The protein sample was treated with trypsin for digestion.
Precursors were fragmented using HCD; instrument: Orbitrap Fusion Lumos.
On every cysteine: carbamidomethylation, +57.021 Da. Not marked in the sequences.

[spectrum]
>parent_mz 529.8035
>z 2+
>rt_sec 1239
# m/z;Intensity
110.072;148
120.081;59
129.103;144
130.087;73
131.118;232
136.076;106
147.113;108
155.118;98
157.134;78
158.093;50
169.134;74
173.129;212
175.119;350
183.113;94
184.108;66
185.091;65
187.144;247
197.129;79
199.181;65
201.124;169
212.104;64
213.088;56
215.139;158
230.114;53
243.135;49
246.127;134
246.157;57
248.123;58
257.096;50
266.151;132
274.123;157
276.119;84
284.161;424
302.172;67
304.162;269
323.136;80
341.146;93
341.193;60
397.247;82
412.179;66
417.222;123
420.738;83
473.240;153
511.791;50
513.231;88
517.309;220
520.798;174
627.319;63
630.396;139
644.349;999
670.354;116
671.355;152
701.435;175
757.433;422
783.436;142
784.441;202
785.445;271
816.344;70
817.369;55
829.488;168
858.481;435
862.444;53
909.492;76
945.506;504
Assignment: LSTLLNNQR
Confidence: near certain, 99%
Runners-up: none
PTMs: none; Elemental formula: C44H79N15O15; Calculated mass: 1057.5880 Da; Neutral mass: 1057.592 Da
Interpreted peaks: y1-NH3 158.093 | a2 173.129 | y1 175.119 | b2-H2O 183.113 | int(TL-CO) 187.144 | int(TL-H2O) 197.129 | b2 201.124 | int(TL) 215.139 | b3-H2O 284.161 | b3 302.172 | b4-H2O 397.247 | y3 417.222 | y7-H2O++ 420.738 | precursor-H2O++ 520.798 | y5-NH3 627.319 | y5 644.349 | y6 757.433 | y7 858.481 | y8 945.506